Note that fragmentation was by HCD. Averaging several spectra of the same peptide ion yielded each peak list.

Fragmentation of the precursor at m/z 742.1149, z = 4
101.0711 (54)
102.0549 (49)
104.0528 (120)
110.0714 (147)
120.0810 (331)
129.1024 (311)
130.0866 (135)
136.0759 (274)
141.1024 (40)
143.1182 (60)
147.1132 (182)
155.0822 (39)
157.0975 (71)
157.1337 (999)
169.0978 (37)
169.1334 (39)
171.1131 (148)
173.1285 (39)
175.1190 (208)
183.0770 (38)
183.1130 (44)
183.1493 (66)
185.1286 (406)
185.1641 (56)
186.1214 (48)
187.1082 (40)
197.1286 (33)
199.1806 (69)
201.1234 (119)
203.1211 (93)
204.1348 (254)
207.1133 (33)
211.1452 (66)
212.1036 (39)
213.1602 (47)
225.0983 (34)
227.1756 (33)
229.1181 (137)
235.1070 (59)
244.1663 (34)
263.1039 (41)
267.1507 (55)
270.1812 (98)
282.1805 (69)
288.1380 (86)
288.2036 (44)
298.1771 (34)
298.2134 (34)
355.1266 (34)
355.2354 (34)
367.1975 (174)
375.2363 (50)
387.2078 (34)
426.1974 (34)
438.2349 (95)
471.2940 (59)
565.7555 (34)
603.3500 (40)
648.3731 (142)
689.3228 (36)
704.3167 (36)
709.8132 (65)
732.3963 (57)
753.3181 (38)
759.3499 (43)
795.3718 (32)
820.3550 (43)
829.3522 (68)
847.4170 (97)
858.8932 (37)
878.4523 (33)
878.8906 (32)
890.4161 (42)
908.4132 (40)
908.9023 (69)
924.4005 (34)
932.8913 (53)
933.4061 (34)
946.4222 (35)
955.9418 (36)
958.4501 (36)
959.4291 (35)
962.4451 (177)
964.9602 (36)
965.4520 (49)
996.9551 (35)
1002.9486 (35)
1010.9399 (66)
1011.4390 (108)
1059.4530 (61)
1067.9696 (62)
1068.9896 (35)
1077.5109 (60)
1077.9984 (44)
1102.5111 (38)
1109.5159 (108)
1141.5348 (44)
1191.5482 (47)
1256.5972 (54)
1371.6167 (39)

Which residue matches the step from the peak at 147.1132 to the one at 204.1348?
The gap is 57.0216, which matches glycine (G), residue mass 57.0215.

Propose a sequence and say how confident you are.
AIIGVMVESHLVEGNQSLESGEPLAYGK, carrying a potassium ion in place of a proton (+37.956 Da) at an undetermined site
How sure: very high, 99%
Next best: n/a

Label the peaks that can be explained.
imm(Q) = 101.0711; imm(E) = 102.0549; imm(M) = 104.0528; imm(H) = 110.0714; y1-H2O = 129.1024; y1-NH3 = 130.0866; imm(Y) = 136.0759; internal IG-CO = 143.1182; y1 = 147.1132; internal GV = 157.0975; a2 = 157.1337; internal IG = 171.1131; internal SL-CO = 173.1285; internal SL-H2O = 183.1130; internal PL-CO = 183.1493; b2 = 185.1286; internal LV-CO = 185.1641; y2-H2O = 186.1214; y2-NH3 = 187.1082; internal II-CO = 199.1806; internal SL = 201.1234; y2 = 204.1348; internal AY-CO = 207.1133; internal PL = 211.1452; internal LV = 213.1602; internal SH = 225.0983; internal II = 227.1756; internal VE = 229.1181; internal AY = 235.1070; internal IGV = 270.1812; internal PLA = 282.1805; internal GVM = 288.1380; b3 = 298.2134; b4 = 355.2354; y3 = 367.1975; internal GVMV = 387.2078; y4 = 438.2349; y6 = 648.3731; y19+++ = 689.3228; y16++ = 858.8932; y17++ = 908.4132; y17++ M+1 = 908.9023; y18-H2O++ = 955.9418; y9 = 959.4291; y18++ = 964.9602; y18++ M+1 = 965.4520; y21++ = 1141.5348; y23++ = 1256.5972

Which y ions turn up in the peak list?
y1, y2, y3, y4, y6, y9, y16, y17, y18, y19, y21 and y23.

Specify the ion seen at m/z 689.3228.
The identity of the m/z 689.3228 peak is y19+++: the last 19 residues (HLVEGNQSLESGEPLAYGK), charge 3+.

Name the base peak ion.
Identity of m/z 157.1337: a2 - the first 2 residues (AI), charge 1+, minus CO.

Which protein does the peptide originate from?
Phospho-2-dehydro-3-deoxyheptonate aldolase, Phe-sensitive (aroG, P0AB91), residues 295 to 322.